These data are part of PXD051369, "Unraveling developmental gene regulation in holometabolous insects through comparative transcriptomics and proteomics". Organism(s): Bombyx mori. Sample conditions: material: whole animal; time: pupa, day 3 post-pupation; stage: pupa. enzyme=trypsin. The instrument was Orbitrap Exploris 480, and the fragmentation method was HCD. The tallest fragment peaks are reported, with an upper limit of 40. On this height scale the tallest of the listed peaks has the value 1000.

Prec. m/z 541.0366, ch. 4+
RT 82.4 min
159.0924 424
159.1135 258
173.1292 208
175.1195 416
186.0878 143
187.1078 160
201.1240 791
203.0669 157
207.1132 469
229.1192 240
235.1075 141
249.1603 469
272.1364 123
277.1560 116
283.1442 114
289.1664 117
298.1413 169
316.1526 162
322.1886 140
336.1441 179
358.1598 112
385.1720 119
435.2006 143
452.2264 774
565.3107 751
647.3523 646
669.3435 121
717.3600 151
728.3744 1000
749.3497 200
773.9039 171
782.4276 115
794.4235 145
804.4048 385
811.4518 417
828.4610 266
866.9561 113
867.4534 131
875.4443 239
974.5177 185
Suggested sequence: LSDISVIDSEKYPHMLSVK (90%)
Chemical formula: C96H157N23O31S
Monoisotopic mass: 2160.1137 Da
Precursor error: +1.7 ppm
Matched intensity: 24%
Cleavages seen: 7 of 18
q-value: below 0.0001
Source protein: U6 snRNA-associated Sm-like protein LSm2 (A0A8R2AMP9)
Residues: 40-58
Protein's organism: Bombyx mori
Precursor neutral mass: 2160.117 Da
Stretches of unproven order: L1-S2, S5-V6, D8-K11, P13-K19
Fragment assignments:
159.0924 424 <?>
159.1135 258 <?>
173.1292 208 <a2>
175.1195 416 <?>
186.0878 143 <?>
187.1078 160 <?>
201.1240 791 <b2>
203.0669 157 <?>
207.1132 469 <?>
229.1192 240 <?>
235.1075 141 <?>
249.1603 469 <?>
272.1364 123 <?>
277.1560 116 <?>
283.1442 114 <?>
289.1664 117 <?>
298.1413 169 <b3-H2O>
316.1526 162 <b3>
322.1886 140 <?>
336.1441 179 <?>
358.1598 112 <?>
385.1720 119 <?>
435.2006 143 <?>
452.2264 774 <?>
565.3107 751 <?>
647.3523 646 <?>
669.3435 121 <?>
717.3600 151 <y12^2+>
728.3744 1000 <?>
749.3497 200 <?>
773.9039 171 <y13^2+>
782.4276 115 <?>
794.4235 145 <y7-NH3>
804.4048 385 <?>
811.4518 417 <y7>
828.4610 266 <?>
866.9561 113 <y15^2+>
867.4534 131 <y15^2+ iso1>
875.4443 239 <?>
974.5177 185 <y8>